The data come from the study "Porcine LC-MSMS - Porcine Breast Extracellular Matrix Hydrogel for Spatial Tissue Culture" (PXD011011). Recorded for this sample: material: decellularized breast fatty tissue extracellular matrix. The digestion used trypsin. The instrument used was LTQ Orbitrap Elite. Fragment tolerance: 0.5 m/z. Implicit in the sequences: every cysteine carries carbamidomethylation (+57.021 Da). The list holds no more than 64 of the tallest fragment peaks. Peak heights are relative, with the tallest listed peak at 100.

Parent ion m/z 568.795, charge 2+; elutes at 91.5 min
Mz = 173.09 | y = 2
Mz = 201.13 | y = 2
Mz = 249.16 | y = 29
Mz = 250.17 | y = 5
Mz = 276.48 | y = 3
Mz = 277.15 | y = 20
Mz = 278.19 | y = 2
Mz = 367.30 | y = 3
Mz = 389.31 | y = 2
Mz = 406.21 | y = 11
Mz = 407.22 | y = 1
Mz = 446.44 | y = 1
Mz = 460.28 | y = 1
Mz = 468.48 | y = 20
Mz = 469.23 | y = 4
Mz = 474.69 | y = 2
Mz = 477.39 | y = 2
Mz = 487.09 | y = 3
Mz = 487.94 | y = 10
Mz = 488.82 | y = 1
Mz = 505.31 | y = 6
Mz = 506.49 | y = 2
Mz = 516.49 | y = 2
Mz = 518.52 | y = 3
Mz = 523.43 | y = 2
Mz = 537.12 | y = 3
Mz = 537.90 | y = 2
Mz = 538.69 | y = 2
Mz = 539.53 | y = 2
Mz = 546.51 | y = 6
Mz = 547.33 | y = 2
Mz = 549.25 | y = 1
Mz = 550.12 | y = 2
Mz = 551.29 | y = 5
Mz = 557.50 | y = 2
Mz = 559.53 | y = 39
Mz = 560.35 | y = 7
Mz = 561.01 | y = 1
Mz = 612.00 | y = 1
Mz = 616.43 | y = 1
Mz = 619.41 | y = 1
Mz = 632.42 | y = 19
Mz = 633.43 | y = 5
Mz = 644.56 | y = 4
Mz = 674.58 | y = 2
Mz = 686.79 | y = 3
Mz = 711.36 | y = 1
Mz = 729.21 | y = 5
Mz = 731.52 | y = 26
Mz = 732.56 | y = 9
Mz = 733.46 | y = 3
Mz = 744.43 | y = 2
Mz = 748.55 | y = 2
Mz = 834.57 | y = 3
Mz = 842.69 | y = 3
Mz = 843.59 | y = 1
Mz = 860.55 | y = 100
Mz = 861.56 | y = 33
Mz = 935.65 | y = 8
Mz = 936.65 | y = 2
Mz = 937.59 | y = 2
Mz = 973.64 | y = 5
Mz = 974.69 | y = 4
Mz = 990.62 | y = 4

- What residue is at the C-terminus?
  The residue is lysine (K).

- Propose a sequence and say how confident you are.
  YLEVNELEK - 0.99

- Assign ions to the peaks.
  a2 (249.16); b2 (277.15); y3 (389.31); b3 (406.21); b3 isotope (407.22); b4 (505.31); b4 isotope (506.49); y4 (518.52); prec-H2O²⁺ (559.53); y5 (632.42); y5 isotope (633.43); y6 (731.52); y6 isotope (732.56); y7 (860.55); b8 (990.62)

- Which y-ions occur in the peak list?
  y3, y4, y5, y6 and y7.

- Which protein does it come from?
  Lumican (LUM, A0A8D1H059), residues 292 to 300 (other genes whose proteins hold it: 2).

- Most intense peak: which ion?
  The ion observed at m/z 860.55 is y7. It represents the last 7 residues (EVNELEK), charge 1+.